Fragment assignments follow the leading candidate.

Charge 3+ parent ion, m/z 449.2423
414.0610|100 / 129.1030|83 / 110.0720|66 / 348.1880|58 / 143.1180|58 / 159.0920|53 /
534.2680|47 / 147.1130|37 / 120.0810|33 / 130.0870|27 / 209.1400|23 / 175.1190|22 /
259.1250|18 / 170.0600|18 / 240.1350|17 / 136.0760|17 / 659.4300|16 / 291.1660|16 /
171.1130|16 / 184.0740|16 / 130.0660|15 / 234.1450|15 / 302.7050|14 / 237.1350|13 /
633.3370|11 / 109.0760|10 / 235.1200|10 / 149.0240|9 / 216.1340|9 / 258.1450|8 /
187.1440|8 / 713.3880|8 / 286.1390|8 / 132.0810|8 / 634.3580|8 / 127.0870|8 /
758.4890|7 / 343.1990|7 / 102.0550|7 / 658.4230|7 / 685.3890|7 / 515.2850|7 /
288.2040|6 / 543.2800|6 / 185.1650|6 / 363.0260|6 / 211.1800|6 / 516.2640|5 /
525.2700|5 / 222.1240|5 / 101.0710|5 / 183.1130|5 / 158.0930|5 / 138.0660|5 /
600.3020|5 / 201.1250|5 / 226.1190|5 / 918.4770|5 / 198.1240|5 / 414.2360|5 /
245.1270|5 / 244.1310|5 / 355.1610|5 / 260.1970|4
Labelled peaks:
147.11: y1 +K
234.15: y2 +S
291.17: y3 +G
348.19: y4 +G
534.27: y5 +W
633.34: y6 +V
918.48: y9 +DGL
171.11: b2 +GI
543.28: b5 +EKD
600.30: b6 +G
713.39: b7 +L
129.10: y1-H2O
130.09: y1-NH3
216.13: y2-H2O
259.13: y5-NH3 2+
525.27: b5-H2O
143.12: a2
515.29: a5
685.39: a7
286.14: DGL internal
414.24: KDGL internal
102.06: immonium E
159.09: immonium W
Rank 1: GIEKDGLVWGGSK [99%]
Mods: none
Monoisotopic mass: 1344.7038 Da
Error: +1.0 ppm
Explained intensity: 48%
Bond coverage: 10 of 12
Taxon: Neurospora crassa
Measured neutral mass: 1344.705 Da

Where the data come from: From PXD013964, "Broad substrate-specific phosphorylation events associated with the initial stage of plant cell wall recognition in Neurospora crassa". Sample: Neurospora crassa. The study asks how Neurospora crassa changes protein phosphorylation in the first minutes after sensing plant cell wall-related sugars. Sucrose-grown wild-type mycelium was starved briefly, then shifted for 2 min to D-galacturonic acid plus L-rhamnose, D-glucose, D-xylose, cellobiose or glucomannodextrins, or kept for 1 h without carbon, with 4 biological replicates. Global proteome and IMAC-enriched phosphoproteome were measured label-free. Experimental condition: strain: FGSC 2489; genotype: wild type; medium: Vogel's salts, pre-grown on 2% sucrose; treatment: glucomannodextrins; dose: 2 mM; time: 2 minute; extract: IMAC phosphopeptide enrichment. The proteins underwent trypsin digestion. MS/MS acquired on Q Exactive.